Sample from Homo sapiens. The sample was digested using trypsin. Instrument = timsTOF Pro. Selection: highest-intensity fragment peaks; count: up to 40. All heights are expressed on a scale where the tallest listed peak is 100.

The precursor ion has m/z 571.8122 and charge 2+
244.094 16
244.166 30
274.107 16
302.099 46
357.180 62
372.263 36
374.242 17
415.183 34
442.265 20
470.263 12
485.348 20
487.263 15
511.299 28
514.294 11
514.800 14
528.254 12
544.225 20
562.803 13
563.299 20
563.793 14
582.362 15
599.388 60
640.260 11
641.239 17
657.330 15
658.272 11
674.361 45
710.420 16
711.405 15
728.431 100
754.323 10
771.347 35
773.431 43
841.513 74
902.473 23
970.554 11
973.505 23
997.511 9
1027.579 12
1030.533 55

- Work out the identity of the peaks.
  244.166 → y2 +PK
372.263 → y3 +K
485.348 → y4 +I
599.388 → y5 +N
728.431 → y6 +E
841.513 → y7 +L
970.554 → y8 +E
1027.579 → y9 +G
514.294 → y9^2+
302.099 → b3 +N[Deamidated]GE
415.183 → b4 +L
544.225 → b5 +E
658.272 → b6 +N
771.347 → b7 +I
582.362 → y5-NH3
710.420 → y6-H2O
711.405 → y6-NH3
640.260 → b6-H2O
641.239 → b6-NH3
754.323 → b7-NH3
274.107 → a3
562.803 → precursor-H2O^2+
563.299 → precursor-NH3^2+
244.094 → internal EN
357.180 → internal LEN
470.263 → internal LENI
514.800 → y9^2+ iso1

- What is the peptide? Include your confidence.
  N[Deamidated]GELENIKPK
Assignment confidence: 99%

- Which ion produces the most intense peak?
  That's y6 at m/z 728.431, in other words the last 6 residues (ENIKPK), charge 1+.